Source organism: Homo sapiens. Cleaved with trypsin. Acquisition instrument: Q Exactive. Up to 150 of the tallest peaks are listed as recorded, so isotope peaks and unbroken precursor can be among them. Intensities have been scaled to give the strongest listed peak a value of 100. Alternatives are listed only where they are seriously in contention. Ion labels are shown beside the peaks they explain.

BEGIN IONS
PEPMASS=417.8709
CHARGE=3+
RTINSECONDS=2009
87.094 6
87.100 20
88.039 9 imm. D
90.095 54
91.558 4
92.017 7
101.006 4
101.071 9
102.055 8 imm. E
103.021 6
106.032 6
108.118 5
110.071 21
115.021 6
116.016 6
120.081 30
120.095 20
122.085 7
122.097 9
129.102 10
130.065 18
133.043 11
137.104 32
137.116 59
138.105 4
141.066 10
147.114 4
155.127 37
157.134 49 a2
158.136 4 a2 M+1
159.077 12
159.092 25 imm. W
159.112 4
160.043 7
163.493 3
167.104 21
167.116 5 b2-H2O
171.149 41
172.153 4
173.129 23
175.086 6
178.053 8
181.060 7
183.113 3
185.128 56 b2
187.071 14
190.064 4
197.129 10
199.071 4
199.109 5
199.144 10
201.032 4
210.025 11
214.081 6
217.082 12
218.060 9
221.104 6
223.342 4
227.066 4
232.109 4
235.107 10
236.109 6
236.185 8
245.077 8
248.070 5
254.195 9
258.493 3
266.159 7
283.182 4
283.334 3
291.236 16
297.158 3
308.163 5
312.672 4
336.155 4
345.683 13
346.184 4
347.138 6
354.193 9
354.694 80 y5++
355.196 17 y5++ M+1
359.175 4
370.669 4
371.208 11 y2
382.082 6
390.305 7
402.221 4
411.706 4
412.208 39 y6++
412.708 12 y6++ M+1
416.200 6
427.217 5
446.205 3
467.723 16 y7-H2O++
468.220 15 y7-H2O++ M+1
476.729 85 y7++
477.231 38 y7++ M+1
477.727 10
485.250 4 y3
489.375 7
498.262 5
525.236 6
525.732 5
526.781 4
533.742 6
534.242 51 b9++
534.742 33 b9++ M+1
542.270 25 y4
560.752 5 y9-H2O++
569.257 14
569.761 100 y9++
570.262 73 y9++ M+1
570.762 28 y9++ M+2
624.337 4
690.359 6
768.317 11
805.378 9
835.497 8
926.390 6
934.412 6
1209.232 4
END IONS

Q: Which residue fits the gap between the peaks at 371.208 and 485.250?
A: Observed difference: 114.042. Matching residue: asparagine (N). Residue mass: 114.043.

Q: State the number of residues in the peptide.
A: The peptide has 10 residues.

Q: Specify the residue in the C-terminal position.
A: Arginine, R.

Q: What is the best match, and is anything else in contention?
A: {"IADEDR[+10.0083]GNWR[+10.0083]": "99%"}

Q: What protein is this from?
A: Eukaryotic translation initiation factor 3 subunit A (EIF3A, Q14152), residues 1001 to 1010.

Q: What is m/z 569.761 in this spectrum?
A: The peak at m/z 569.761 is assigned to y9++, which represents the last 9 residues (ADEDRGNWR), charge 2+.

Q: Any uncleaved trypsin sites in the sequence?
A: No, none.

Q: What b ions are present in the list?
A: b2 and b9.